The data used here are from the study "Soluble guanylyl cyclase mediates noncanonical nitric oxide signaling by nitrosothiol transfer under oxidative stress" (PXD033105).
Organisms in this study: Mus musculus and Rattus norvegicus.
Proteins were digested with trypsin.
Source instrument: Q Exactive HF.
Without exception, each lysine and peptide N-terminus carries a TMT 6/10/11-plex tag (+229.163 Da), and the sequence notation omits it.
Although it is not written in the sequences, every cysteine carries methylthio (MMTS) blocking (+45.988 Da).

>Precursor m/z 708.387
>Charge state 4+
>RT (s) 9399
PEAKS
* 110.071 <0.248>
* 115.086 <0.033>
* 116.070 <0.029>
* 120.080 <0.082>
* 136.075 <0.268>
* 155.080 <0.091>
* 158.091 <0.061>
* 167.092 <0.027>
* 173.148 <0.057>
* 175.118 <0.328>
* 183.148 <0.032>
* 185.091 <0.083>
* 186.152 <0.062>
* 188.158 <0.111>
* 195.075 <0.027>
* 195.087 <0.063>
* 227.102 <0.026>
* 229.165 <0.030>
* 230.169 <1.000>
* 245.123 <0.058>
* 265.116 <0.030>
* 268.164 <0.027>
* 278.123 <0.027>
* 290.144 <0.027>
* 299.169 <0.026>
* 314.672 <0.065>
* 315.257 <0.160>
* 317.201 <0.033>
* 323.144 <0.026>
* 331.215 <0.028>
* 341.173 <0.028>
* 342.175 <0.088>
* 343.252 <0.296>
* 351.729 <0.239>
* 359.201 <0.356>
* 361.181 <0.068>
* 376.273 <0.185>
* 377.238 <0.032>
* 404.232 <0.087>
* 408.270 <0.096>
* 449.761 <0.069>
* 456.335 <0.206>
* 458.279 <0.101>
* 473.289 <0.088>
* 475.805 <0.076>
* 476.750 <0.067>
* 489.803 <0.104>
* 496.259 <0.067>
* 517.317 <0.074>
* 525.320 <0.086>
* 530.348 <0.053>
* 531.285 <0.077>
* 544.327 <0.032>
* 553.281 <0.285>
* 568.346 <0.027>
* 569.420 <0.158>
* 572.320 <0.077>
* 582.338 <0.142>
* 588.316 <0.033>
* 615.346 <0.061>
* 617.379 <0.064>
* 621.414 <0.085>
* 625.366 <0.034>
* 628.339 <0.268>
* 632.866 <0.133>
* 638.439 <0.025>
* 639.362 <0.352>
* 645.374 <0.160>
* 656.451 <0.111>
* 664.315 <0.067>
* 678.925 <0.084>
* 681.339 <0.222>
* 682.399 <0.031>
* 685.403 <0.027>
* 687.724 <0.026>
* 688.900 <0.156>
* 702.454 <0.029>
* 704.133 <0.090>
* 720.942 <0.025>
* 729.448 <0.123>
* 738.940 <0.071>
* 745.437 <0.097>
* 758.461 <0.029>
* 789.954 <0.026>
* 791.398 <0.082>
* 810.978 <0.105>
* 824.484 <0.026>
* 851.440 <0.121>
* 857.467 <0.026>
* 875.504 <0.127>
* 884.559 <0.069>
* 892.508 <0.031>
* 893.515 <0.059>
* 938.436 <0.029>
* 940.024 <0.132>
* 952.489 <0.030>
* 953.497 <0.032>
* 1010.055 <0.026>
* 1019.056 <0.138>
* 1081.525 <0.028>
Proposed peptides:
#1 LILSLDKDTYEETGLQGHPSR | 0.99
Theoretical neutral mass: 2829.5278 Da
Bond coverage: 18 of 20
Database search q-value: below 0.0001
Protein: Ribonuclease P protein subunit p40 (Rpp40, Q5BK64)
Protein positions: 115-135
Residues whose order the peaks leave open: L5-D6, P19-S20
Ion assignments: 110.071 immonium H, 136.075 immonium Y, 158.091 y1-NH3+, 167.092 int. GH-CO, 175.118 y1+, 185.091 int. PS, 195.087 int. GH, 230.169 tag ion, 245.123 y2-NH3+, 265.116 int. TY, 299.169 int. GLQ, 315.257 a1+, 323.144 int. QGH, 341.173 y6++, 342.175 y3-NH3+, 343.252 b1+, 359.201 y3+, 361.181 y10+++, 456.335 b2+, 473.289 int. DK, 476.750 y9++, 496.259 y4+, 553.281 y5+, 569.420 b3+, 588.316 int. DKD, 621.414 b7++, 638.439 b4-H2O+, 656.451 b4+, 664.315 y6-NH3+, 678.925 b8++, 681.339 y6+, 704.133 parent-NH3++++, 729.448 b9++, 810.978 b10++, 851.440 y8+, 875.504 b11++, 884.559 b6+, 940.024 b12++, 952.489 y9+, 953.497 y9+ iso1, 1010.055 b14-H2O++, 1019.056 b14++, 1081.525 y10+